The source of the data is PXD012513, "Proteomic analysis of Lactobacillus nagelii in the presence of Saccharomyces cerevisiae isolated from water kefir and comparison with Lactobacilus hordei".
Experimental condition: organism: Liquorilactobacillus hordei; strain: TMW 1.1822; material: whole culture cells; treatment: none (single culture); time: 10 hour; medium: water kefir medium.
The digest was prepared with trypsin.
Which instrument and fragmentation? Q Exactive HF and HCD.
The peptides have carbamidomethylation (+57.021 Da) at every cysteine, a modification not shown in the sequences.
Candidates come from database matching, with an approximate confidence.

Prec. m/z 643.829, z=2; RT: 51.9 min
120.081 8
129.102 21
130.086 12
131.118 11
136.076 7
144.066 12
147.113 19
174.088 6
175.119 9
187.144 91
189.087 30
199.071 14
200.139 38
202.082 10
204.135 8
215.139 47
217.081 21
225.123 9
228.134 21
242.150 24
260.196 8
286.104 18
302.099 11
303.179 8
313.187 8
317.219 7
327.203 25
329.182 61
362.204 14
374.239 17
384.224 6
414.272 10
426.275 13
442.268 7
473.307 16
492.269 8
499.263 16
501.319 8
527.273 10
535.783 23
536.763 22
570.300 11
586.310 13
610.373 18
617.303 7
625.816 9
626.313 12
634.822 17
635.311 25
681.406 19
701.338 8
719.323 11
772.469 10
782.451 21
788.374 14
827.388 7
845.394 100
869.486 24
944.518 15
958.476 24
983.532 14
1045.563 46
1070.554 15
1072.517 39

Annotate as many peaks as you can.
{"y1 +K": 147.113, "y2 +G": 204.135, "y4 +SA": 362.204, "y5 +H": 499.263, "y6 +A": 570.300, "y7 +M": 701.338, "y8 +S": 788.374, "y9 +G": 845.394, "y10 +I": 958.476, "y11 +N": 1072.517, "y11(2+)": 536.763, "b2 +TL": 215.139, "b3 +N": 329.182, "b4 +I": 442.268, "y1-H2O": 129.102, "y1-NH3": 130.086, "y9-H2O": 827.388, "a2": 187.144, "a4": 414.272, "p-H2O(2+)": 634.822, "p-NH3(2+)": 635.311, "internal-LN-CO": 200.139, "internal-LN": 228.134}

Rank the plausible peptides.
TLNIGSMAHSAGK
Confidence: 0.99
Probably co-isolated: IQTGDATVVVGAR/2 at m/z 643.86, with y1 175.119, b2 242.150, y3 303.179, y8 772.469, y10 944.518, y11 1045.563